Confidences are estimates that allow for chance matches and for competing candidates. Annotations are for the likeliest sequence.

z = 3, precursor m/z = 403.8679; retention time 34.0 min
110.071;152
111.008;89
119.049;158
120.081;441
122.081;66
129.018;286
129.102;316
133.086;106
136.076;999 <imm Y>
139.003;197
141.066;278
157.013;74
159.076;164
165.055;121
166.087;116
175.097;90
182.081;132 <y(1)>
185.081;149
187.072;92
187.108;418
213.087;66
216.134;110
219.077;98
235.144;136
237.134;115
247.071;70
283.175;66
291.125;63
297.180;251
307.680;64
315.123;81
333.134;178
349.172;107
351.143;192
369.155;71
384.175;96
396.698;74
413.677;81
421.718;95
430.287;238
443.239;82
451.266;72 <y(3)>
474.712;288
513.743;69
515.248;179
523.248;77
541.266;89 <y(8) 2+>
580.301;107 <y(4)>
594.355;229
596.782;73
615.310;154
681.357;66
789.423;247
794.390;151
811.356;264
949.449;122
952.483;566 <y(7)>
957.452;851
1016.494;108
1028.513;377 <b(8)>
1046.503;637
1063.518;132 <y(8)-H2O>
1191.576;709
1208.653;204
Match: QESERELRY (prob. 95%)
Calculated monoisotopic mass: 1208.5786 Da
Backbone bonds with an ion: 5 of 8
Protein: Phospholipid-transporting ATPase VA (ATP10A, O60312)
Taxon: Homo sapiens
Order not fixed by the main ion series: S3-R5, L7-R8

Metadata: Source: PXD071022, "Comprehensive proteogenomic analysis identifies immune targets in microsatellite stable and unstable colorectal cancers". Species: Homo sapiens. The sample: material: primary tumor tissue (sigmoid colon); clinical group: colon adenocarcinoma; extract: HLA class I peptides (W6/32 immunoprecipitation). Peptides analyzed as is, no protease digest. The peptides were measured on Orbitrap Ascend.